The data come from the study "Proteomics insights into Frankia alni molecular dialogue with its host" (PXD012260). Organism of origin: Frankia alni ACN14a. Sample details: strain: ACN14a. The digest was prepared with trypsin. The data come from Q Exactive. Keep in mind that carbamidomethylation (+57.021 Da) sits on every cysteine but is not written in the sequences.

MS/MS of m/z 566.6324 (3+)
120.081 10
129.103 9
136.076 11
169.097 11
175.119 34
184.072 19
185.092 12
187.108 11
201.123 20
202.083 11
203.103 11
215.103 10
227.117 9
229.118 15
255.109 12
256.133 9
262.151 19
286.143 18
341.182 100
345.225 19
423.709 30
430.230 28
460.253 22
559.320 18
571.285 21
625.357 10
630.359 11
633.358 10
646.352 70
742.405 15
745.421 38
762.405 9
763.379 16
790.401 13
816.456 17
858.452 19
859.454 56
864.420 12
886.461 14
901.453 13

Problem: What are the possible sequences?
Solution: SPAAGPAAGTTAVSVDAVR
ID confidence: secure

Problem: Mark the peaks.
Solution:
175.12 y1
185.09 b2
345.23 y3
460.25 y4
559.32 y5
646.35 y6
745.42 y7
763.38 b10-H2O
816.46 y8
864.42 b11-H2O

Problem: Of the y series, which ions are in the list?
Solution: y1, y3, y4, y5, y6, y7 and y8.